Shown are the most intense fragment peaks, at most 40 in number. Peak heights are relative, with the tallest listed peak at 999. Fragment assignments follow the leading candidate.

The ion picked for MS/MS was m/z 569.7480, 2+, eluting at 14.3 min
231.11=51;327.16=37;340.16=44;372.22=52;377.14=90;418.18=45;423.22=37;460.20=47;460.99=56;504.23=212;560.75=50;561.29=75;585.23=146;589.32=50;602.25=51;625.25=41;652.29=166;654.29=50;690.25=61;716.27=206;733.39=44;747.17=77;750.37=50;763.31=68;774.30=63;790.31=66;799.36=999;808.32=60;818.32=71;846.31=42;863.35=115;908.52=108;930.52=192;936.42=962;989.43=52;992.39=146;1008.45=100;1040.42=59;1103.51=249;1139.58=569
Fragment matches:
y3 +FEK: 423.22
y5 +ND: 652.29
y6 +F: 799.36
y7 +H: 936.42
y8++ +A: 504.23
b6: 716.27
b7 +F: 863.35
b8 +E: 992.39
y7-NH3++: 460.20
y8-H2O: 989.43
b7-NH3: 846.31
prec-H2O++: 560.75
internal-FND: 377.14
Candidate: MAHFNDFEK
ID confidence: confident
Theoretical neutral mass: 1137.4913 Da; Precursor mass error: -8.7 ppm; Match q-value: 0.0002; Species: Periconia digitata; Observed mass: 1137.481 Da; Residues the ladder does not order: N5-D6

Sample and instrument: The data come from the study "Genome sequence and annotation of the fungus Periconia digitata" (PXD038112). Biological source: Periconia digitata. Sample conditions: strain: Y3 (CNCM I-4278); material: mycelium. The protein sample was treated with trypsin for digestion. Run on timsTOF Pro.